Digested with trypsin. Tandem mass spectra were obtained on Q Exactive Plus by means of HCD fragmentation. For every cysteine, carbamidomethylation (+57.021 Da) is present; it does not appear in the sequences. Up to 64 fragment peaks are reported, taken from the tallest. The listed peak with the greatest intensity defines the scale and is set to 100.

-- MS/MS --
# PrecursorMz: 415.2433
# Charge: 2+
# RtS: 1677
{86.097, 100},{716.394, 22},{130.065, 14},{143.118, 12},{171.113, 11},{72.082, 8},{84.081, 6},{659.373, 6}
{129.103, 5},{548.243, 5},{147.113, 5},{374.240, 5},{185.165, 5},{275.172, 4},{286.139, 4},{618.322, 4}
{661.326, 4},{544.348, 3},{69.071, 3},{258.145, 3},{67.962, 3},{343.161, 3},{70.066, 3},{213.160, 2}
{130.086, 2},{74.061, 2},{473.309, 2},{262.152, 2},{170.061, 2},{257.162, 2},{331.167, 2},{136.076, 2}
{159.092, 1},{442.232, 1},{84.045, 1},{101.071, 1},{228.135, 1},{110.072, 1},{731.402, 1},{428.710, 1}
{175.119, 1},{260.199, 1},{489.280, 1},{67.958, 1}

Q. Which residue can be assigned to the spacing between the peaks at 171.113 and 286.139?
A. Subtraction gives 115.026, which matches the residue mass of aspartate (D) (115.027).

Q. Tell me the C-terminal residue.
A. Lysine, K.

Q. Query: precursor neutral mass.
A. The m/z less the proton mass (1.00728), all multiplied by 2, is 828.472 Da.

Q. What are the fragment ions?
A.
mz,ion
147.113,y(1) +K
275.172,y(2) +Q
374.240,y(3) +V
473.309,y(4) +V
544.348,y(5) +A
659.373,y(6) +D
716.394,y(7) +G
171.113,b(2) +IG
286.139,b(3) +D
129.103,y(1)-H2O
130.086,y(1)-NH3
257.162,y(2)-H2O
143.118,a(2)
258.145,a(3)
228.135,int. VQ
343.161,int. GDAV
72.082,imm. V
84.045,imm. Q-NH3
84.081,imm. K-NH3
86.097,imm. L/I
101.071,imm. Q

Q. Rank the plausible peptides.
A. IGDAVVQK (99%)

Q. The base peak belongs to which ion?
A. m/z 86.097 is identified as imm. L/I, representing the immonium ion of leucine or isoleucine.